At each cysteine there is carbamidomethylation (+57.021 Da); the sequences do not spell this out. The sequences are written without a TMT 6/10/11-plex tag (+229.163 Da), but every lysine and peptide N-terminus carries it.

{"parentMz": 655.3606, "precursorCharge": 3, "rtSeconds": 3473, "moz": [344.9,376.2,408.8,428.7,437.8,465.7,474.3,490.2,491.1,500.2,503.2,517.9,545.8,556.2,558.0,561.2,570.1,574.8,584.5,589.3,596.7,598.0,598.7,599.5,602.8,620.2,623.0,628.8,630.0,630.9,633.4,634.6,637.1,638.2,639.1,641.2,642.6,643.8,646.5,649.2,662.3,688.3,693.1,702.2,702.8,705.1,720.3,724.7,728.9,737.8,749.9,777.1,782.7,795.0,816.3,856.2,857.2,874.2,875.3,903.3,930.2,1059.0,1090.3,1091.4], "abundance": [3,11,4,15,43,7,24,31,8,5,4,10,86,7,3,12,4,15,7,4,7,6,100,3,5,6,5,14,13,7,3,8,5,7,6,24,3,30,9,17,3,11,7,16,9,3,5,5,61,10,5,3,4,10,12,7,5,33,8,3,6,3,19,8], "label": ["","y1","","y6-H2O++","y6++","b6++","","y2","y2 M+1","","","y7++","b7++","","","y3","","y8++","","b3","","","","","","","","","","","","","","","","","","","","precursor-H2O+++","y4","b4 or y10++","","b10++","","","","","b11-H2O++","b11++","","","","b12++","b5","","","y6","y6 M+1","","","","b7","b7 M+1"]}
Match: VIFVQNCPDTANK (0.99)
Theoretical neutral mass: 1963.0603 Da; Intensity explained: 54%; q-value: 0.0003; Source protein: E3 ubiquitin-protein ligase MARCHF1 (Marchf1, Q6NZQ8); Residues: 235-247; Species: Mus musculus; Measured neutral mass: 1963.060 Da; Stretches of unproven order: V1-F3, V4-Q5, P8-D9

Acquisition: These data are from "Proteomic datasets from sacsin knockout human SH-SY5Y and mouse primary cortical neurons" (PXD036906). Taxon: Mus musculus. Enzyme used for proteolysis: trypsin. Fragmentation technique: CID. Fragment tolerance: 0.5 m/z.